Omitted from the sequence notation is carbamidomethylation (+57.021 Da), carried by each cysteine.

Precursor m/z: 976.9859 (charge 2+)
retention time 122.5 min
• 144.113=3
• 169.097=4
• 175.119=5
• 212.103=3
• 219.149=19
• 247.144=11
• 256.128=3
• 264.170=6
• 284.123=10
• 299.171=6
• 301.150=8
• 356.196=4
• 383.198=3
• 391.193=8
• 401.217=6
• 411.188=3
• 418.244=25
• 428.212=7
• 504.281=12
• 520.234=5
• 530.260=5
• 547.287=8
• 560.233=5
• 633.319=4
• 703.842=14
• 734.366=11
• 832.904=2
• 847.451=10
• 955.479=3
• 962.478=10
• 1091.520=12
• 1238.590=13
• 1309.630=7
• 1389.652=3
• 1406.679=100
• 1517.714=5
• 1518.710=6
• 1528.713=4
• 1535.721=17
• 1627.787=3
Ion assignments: 175.119 (y_1 +R); 391.193 (y_3 +SE); 520.234 (y_4 +E); 633.319 (y_5 +L); 734.366 (y_6 +T); 847.451 (y_7 +I); 962.478 (y_8 +D); 1091.520 (y_9 +E); 1238.590 (y_10 +F); 1309.630 (y_11 +A); 1406.679 (y_12 +P); 703.842 (y_12^2); 1535.721 (y_13 +E); 418.244 (b_3 +(carb)-FVK); 547.287 (b_4 +E); 1389.652 (y_12-NH3); 1517.714 (y_13-H2O); 401.217 (b_3-NH3); 530.260 (b_4-NH3); 169.097 (internal PA); 560.233 (internal PAFED); 1518.710 (y_13-H2O+i)
Sequence: (carb)-FVKEPAFEDITLESER
Assignment confidence: very high
Could also be: none in contention
PTMs: carbamylation on the N-terminus; Elemental formula: C87H133N21O30; Calculated mass: 1951.9527 Da; Precursor mass error: +2.3 ppm; Backbone bonds with an ion: 12 of 15; From protein: Pre-mRNA-processing factor 40 homolog A (PRPF40A, O75400); Species: Homo sapiens; Measured neutral mass: 1951.957 Da

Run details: The sample was taken from Homo sapiens. Experimental condition: strain: LoVo. The digest was prepared with trypsin. Fragmentation by HCD.